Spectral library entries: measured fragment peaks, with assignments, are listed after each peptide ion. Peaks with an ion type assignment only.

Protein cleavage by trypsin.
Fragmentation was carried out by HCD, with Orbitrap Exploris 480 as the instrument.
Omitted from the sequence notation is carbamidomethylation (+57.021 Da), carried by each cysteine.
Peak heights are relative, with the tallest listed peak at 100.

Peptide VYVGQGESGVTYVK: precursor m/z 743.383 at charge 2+
129.102 | 4 = y1-H2O
130.086 | 5 = y1-NH3
136.075 | 51 = immonium Y
147.112 | 10 = y1
157.097 | 4 = internal-VG
186.087 | 7 = internal-GQ
235.143 | 99 = a2
246.181 | 8 = y2
263.138 | 100 = b2
285.155 | 9 = internal-VGQ
320.160 | 4 = internal-YVG
362.206 | 7 = b3
409.243 | 9 = y3
419.228 | 3 = b4
448.218 | 4 = internal-YVGQ
510.291 | 19 = y4
525.265 | 8 = y10-H2O^2
554.269 | 4 = y11-NH3^2
603.804 | 3 = y12-NH3^2
609.358 | 3 = y5
612.315 | 3 = y12^2
666.380 | 9 = y6
753.413 | 22 = y7
882.454 | 9 = y8
939.475 | 54 = y9
1050.508 | 8 = y10-NH3
1067.533 | 11 = y10
1106.543 | 3 = y11-H2O
1107.531 | 8 = y11-NH3
1124.555 | 84 = y11
1206.602 | 3 = y12-NH3
1223.623 | 39 = y12
1386.689 | 3 = y13
Match confidence: firm, 99%

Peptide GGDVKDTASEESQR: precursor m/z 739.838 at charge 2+
175.119 | 14 = y1
230.077 | 35 = b3
301.151 | 26 = a4
329.146 | 12 = b4
572.268 | 12 = b6
575.769 | 32 = y10^2
616.296 | 12 = y11-H2O^2
625.306 | 26 = y11^2
730.837 | 15 = prec-H2O^2
735.325 | 25 = y6
806.363 | 29 = y7
907.410 | 47 = y8
1022.437 | 100 = y9
1150.533 | 46 = y10
Match confidence: firm, 99%

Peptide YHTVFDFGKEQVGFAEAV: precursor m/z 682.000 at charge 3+
110.071 | 11 = immonium H
118.086 | 75 = y1
120.081 | 71 = immonium F
173.092 | 10 = internal-AE-CO
189.124 | 59 = y2
201.087 | 27 = internal-AE
273.135 | 17 = a2
276.135 | 7 = internal-GFA
301.130 | 100 = b2
384.168 | 10 = b3-H2O
402.177 | 25 = b3
483.234 | 13 = b4-H2O
501.246 | 12 = b4
648.316 | 11 = b5
676.819 | 20 = b11^2
754.863 | 18 = b13^2
763.340 | 19 = b6
828.399 | 8 = b14^2
828.898 | 12 = b14^2 iso1
863.917 | 11 = b15^2
910.410 | 13 = b7
967.434 | 9 = b8
Match confidence: firm, 99%

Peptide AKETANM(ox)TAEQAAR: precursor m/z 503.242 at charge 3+
175.119 | 60 = y1
246.157 | 17 = y2
317.194 | 22 = y3
333.124 | 12 = internal-ANM(ox)
430.230 | 12 = b4
445.253 | 48 = y4
574.295 | 100 = y5
645.334 | 65 = y6
746.381 | 34 = y7
Match confidence: firm, 98%

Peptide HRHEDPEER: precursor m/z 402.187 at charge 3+
110.071 | 64 = immonium H
175.119 | 23 = y1
199.107 | 5 = internal-PE-CO
216.116 | 12 = b3^2
227.102 | 6 = internal-PE
265.632 | 21 = y4^2
277.141 | 12 = b2-NH3
280.638 | 23 = b4^2
294.167 | 16 = b2
304.161 | 31 = y2
329.146 | 8 = b5-H2O^2
329.637 | 9 = b5-NH3^2
338.151 | 80 = b5^2
396.186 | 6 = prec-H2O^3
431.225 | 9 = b3
433.203 | 12 = y3
513.231 | 6 = y4-NH3
530.256 | 100 = y4
534.247 | 8 = y8^2
538.237 | 13 = internal-RHED
645.283 | 5 = y5
675.295 | 13 = b5
Match confidence: firm, 99%